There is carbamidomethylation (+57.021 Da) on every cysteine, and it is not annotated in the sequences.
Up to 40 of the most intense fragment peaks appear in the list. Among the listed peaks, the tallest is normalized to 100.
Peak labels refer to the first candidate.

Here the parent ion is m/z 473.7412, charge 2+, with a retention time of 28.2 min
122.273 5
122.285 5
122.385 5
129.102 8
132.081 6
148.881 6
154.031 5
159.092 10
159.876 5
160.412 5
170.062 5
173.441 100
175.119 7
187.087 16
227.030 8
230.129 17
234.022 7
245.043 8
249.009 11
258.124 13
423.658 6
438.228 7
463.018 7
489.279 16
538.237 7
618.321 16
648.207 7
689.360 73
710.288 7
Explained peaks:
175.119: y1+ +R
489.279: y4+ +EGK
618.321: y5+ +E
689.360: y6+ +A
258.124: b2+ +AW
230.129: a2+
159.092: immonium W
Likeliest peptide: AWAEEGKR (confidence 99%)
Modifications: none | Monoisotopic mass: 945.4668 Da | Precursor mass error: +1.1 ppm | Intensity explained: 38% | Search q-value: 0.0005 | Protein: Spindle and centriole-associated protein 1 (Spice1, Q8C804) | Organism: Mus musculus | Stretches of unproven order: A1-W2, E5-K7

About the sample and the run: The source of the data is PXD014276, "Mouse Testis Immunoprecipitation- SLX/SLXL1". Sample: Mus musculus. The sample: material: testis lysate; treatment: SLX/SLXL1 antibody immunoprecipitation. The proteins were cleaved with trypsin. Fragmentation: HCD.